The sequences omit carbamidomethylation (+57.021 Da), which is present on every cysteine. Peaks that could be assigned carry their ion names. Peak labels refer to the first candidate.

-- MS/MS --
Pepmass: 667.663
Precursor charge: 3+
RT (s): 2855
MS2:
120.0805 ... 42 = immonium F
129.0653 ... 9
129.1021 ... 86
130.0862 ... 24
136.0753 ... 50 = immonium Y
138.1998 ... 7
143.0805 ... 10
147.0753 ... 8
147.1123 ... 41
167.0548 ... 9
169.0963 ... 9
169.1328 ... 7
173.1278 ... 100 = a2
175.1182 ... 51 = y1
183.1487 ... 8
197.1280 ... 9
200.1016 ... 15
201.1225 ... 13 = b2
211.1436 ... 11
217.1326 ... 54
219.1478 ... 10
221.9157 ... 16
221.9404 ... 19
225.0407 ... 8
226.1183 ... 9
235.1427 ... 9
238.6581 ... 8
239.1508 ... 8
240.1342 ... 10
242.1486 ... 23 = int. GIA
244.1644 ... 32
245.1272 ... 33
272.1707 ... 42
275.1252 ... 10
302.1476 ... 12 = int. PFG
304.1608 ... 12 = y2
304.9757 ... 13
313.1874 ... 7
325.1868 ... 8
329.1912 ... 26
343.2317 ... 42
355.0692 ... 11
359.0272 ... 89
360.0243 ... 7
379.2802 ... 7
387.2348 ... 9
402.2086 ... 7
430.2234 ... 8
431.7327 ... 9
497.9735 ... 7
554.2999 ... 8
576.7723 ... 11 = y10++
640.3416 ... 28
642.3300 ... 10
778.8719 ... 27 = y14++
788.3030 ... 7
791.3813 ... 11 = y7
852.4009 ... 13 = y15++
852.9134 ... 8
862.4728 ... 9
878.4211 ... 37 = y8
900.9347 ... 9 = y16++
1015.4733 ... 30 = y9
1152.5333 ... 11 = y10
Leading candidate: TVPFGIAYHHSGLTSEER - 99%
Mods: none; Formula: C89H133N25O28; Calculated mass: 1999.9752 Da; Matched intensity: 35%; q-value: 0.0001; Protein match: Helicase POLQ-like (Helq, Q2VPA6); Position in protein: 594-611; Protein's organism: Mus musculus; Observed mass: 1999.967 Da; Order not fixed by the main ion series: T1-V2, G5-Y8, G12-E16

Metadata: The sample material stems from Mus musculus. Sample conditions: material: male germ cells; fraction: fraction 3. Digestion protease: trypsin. How were the spectra acquired? On Q Exactive HF, using HCD.